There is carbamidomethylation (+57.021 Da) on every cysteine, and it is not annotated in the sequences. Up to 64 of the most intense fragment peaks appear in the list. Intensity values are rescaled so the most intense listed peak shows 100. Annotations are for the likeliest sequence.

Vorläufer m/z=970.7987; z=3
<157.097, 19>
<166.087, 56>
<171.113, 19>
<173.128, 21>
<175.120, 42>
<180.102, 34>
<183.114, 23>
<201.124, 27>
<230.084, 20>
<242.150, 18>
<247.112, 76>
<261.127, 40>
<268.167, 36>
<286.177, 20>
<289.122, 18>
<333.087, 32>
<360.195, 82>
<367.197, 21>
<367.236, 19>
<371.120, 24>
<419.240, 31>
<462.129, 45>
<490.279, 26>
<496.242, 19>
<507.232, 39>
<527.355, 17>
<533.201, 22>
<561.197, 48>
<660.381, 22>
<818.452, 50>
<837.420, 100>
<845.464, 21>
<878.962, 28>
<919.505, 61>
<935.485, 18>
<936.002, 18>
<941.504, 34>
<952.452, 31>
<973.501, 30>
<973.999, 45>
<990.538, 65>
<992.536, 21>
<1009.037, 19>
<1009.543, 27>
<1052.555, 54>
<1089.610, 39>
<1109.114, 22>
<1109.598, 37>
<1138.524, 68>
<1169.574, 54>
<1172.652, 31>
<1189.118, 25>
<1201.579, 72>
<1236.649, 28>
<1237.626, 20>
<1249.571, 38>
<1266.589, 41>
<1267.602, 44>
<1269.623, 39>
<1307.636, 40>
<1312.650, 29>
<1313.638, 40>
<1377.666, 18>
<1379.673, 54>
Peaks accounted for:
b2: 157.097
y1: 175.120
b5: 533.201
y7: 845.464
y15(2+): 878.962
y17(2+): 1009.037
y17(2+)+i: 1009.543
y18(2+): 1052.555
y20(2+): 1189.118
y22(2+): 1312.650
Possible peptides:
1) GVESCCLSFIVQRPTSNEPGFQLQR at M+1 [moderate]

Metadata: Cleavage enzyme: trypsin. Note that the instrument was Q Exactive.